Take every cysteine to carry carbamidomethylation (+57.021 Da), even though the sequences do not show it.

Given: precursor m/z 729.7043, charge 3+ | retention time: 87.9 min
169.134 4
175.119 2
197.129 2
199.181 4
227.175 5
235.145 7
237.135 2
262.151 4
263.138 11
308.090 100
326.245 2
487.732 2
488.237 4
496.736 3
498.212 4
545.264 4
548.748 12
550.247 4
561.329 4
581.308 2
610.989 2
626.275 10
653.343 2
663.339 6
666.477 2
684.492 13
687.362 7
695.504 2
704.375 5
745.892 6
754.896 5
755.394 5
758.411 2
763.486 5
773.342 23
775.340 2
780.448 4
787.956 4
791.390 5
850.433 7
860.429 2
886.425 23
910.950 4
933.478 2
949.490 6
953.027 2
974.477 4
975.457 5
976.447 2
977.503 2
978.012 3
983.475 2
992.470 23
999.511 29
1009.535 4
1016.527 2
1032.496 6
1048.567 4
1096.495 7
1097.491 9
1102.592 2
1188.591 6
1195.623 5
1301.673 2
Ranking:
1. KYEELQSNPVLLFQCYR (99%)
Elemental formula: C99H151N25O29S; Theoretical neutral mass: 2186.0830 Da; Explained intensity: 34%; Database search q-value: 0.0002; Precursor neutral mass: 2186.091 Da; Residues whose order the peaks leave open: K1-E4, S7-N8, C15-Y16
Fragment ions:
169.134 4 unassigned
175.119 2 y1
197.129 2 unassigned
199.181 4 unassigned
227.175 5 unassigned
235.145 7 unassigned
237.135 2 unassigned
262.151 4 unassigned
263.138 11 unassigned
308.090 100 unassigned
326.245 2 int. VLL
487.732 2 b8-H2O^2
488.237 4 unassigned
496.736 3 b8^2
498.212 4 y3
545.264 4 b9^2
548.748 12 unassigned
550.247 4 b4
561.329 4 unassigned
581.308 2 unassigned
610.989 2 unassigned
626.275 10 y4
653.343 2 unassigned
663.339 6 b5
666.477 2 unassigned
684.492 13 unassigned
687.362 7 unassigned
695.504 2 unassigned
704.375 5 unassigned
745.892 6 unassigned
754.896 5 unassigned
755.394 5 unassigned
758.411 2 unassigned
763.486 5 unassigned
773.342 23 y5
775.340 2 unassigned
780.448 4 unassigned
787.956 4 unassigned
791.390 5 b6
850.433 7 unassigned
860.429 2 unassigned
886.425 23 y6
910.950 4 unassigned
933.478 2 unassigned
949.490 6 unassigned
953.027 2 unassigned
974.477 4 unassigned
975.457 5 unassigned
976.447 2 unassigned
977.503 2 unassigned
978.012 3 unassigned
983.475 2 unassigned
992.470 23 b8
999.511 29 y7
1009.535 4 unassigned
1016.527 2 unassigned
1032.496 6 unassigned
1048.567 4 unassigned
1096.495 7 unassigned
1097.491 9 unassigned
1102.592 2 unassigned
1188.591 6 b10
1195.623 5 y9
1301.673 2 b11

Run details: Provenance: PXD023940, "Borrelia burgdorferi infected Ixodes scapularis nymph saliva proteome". Sample conditions: organism: Ixodes scapularis; material: saliva. Peptides were produced with trypsin as the protease. Instrument | Q Exactive.